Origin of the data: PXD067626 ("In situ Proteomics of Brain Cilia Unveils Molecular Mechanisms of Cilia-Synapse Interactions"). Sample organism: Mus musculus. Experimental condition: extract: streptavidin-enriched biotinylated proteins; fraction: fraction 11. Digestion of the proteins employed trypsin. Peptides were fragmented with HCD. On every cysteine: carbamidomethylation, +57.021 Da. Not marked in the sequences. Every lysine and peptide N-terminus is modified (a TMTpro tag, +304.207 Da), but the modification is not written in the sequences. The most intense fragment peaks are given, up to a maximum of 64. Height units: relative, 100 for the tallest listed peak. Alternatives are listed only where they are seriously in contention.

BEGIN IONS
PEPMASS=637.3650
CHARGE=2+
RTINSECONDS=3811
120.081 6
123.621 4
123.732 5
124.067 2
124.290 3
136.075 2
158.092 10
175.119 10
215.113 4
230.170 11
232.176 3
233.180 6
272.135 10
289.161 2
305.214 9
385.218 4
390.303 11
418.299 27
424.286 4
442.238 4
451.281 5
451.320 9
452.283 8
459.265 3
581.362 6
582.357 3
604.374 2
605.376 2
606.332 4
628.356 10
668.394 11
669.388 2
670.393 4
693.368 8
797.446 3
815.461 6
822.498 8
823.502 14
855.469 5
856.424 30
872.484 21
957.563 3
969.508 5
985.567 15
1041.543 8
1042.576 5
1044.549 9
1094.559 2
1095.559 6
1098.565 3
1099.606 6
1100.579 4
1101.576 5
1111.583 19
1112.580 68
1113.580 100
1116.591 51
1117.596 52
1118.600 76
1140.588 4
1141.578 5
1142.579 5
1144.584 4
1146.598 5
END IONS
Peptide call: IYSFGLGGR
Match probability: 99%
Precursor mass error: +0.3 ppm; Share of listed intensity explained: 30%; Backbone bonds with an ion: 8 of 8; Protein match: Sortilin (Sort1, Q6PHU5); Taxon: Mus musculus; Residues the ladder does not order: none
Annotated peaks:
imm(F)	120.081
imm(Y)	136.075
y_1-17	158.092
y_1	175.119
y_2-17	215.113
y_3-17	272.135
y_3	289.161
tag ion	305.214
y_4-17	385.218
a_1	390.303
b_1	418.299
y_5-17	442.238
y_5	459.265
b_2	581.362
y_6	606.332
parent-18^2	628.356
b_3	668.394
y_7	693.368
b_4-18	797.446
b_4	815.461
y_8	856.424
b_5	872.484
b_6	985.567
b_7	1042.576
b_8	1099.606